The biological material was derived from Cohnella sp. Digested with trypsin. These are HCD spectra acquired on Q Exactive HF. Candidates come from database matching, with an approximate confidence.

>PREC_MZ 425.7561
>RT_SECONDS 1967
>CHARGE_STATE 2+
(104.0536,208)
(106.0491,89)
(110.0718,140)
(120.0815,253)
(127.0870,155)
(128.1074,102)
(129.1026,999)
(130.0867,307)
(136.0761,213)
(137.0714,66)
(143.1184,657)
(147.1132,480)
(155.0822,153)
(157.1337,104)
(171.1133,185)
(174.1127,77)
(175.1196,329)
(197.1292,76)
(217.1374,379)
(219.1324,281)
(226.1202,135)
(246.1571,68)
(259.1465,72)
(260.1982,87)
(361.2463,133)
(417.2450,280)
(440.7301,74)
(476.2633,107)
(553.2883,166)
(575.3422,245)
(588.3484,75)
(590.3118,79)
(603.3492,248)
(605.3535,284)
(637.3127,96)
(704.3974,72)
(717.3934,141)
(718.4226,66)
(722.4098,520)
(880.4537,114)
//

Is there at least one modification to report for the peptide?
None.

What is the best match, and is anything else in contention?
KFVDTLK (0.98)

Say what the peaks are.
y1 = 147.1132; y2 = 260.1982; y3 = 361.2463; y5 = 575.3422; y6 = 722.4098; b6 = 704.3974; y1-H2O = 129.1026; y1-NH3 = 130.0867; b2-NH3 = 259.1465; precursor-NH3++ = 417.2450; F immonium = 120.0815

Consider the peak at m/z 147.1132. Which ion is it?
m/z 147.1132 is y1: the last residue (K), charge 1+.

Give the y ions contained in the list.
y1, y2, y3, y5 and y6.